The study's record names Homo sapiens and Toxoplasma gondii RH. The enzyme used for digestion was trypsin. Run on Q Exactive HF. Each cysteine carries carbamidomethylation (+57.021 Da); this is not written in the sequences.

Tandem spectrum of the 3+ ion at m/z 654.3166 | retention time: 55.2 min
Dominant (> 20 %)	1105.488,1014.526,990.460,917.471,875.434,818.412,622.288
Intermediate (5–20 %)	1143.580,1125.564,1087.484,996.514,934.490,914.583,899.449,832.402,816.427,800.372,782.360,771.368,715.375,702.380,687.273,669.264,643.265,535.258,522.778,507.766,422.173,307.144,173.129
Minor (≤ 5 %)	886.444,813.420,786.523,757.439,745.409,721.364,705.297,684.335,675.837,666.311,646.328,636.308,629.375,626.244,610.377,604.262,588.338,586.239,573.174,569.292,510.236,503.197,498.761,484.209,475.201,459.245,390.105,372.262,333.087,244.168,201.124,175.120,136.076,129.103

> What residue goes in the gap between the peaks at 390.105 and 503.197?
The residue mass of leucine or isoleucine (L/I) is 113.084, which matches the gap of 113.092.

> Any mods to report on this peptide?
None.

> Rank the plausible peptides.
1. CGDGLTTLEPSQNTDKPK, 99%

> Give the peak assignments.
129.103 y1-H2O
244.168 y2
333.087 b3
372.262 y3
390.105 b4
459.245 y8²⁺
475.201 a5
498.761 y9-H2O²⁺
503.197 b5
507.766 y9²⁺
586.239 b6-H2O
588.338 y5
687.273 b7-H2O
702.380 y6
705.297 b7
721.364 y13-NH3²⁺
800.372 b8-H2O
813.420 y7-NH3
899.449 y8-H2O
917.471 y8
996.514 y9-H2O
1014.526 y9
1125.564 y10-H2O
1143.580 y10

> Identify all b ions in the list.
b3, b4, b5 and b7.

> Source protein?
SAG-related sequence SRS59K (BN1205_000377, V4Z2X6, Toxoplasma gondii), residues 341 to 358.

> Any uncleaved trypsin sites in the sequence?
It has none.